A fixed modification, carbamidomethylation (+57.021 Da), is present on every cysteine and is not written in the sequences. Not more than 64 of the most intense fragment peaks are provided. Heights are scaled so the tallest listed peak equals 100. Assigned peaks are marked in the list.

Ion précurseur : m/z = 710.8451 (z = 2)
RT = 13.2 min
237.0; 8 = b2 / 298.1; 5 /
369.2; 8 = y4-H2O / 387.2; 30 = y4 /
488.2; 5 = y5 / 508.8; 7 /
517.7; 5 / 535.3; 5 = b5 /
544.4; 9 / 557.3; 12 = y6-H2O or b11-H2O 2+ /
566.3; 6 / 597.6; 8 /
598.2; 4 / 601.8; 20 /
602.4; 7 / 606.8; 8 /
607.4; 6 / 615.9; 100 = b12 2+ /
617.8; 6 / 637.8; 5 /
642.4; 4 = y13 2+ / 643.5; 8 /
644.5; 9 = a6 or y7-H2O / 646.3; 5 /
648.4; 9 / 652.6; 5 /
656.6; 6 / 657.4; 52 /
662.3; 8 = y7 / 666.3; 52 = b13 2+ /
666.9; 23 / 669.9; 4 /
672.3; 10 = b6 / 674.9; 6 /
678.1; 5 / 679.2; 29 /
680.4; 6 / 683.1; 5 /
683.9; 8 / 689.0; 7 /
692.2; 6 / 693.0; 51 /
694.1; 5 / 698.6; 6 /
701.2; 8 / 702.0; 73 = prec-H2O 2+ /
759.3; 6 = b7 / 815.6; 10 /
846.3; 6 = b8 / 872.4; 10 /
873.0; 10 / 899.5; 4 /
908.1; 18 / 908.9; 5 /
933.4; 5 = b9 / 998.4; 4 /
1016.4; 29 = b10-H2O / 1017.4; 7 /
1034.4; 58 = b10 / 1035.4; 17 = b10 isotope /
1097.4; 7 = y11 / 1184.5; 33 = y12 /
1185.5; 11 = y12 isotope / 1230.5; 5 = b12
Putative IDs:
* HVSPNHSSSTPVTA - confident
Modifications: none; Mass error: +1.0 ppm; Backbone bonds with an ion: 11 of 13; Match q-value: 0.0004; Measured neutral mass: 1419.676 Da

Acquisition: Sample details: run type: standard; material: synthetic tryptic peptide pool. Fragment spectra were generated by CID and measured on Orbitrap Fusion ETD. MS2 resolution: low (0.5 m/z tolerance). No biological sample was used; the peptides were synthesised.